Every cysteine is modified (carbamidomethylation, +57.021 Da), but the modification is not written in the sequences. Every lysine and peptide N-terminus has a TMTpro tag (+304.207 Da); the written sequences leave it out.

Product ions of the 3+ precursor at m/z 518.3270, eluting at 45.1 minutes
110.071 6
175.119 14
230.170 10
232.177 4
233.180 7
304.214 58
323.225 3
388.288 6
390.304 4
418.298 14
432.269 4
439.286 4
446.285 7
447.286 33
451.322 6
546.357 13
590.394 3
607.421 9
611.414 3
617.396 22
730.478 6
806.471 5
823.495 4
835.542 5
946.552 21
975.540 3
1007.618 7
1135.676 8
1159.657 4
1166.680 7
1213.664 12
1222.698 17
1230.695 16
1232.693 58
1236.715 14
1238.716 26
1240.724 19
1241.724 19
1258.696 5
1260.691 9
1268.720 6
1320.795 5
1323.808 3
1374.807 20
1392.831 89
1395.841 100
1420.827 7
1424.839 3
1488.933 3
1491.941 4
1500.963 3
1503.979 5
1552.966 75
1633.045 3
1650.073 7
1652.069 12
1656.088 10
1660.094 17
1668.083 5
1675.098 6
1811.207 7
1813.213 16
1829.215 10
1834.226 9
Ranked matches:
* LQAITDKR [very strong]
Mods: only the fixed ones | Formula: C56[13C]14H123N15[15N]4O19 | Precursor error: -0.1 ppm | Share of listed intensity explained: 29% | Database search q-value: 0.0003 | From protein: Palmdelphin (Palmd, Q4KM62) | Residues: 11-18 | Species: Rattus norvegicus | Observed mass: 1551.959 Da
Fragment assignments:
y1: 175.119
y2 2+: 304.214
a1: 390.304
b1: 418.298
b2: 546.357
y2-NH3: 590.394
y2: 607.421
b3: 617.396
b4: 730.478
y4-NH3: 806.471
y4: 823.495
b6: 946.552
y6: 1007.618
y7: 1135.676
p: 1552.966

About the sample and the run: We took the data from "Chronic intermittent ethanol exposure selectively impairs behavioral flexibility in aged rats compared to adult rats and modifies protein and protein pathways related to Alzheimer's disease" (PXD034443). Sample: Rattus norvegicus. The sample: material: hippocampus; time: aged (70 weeks old at start); tmt mix: ethanol gavage and water gavage rats; fraction: 15. Enzymatic digestion was performed using trypsin. MS/MS acquired on Q Exactive HF.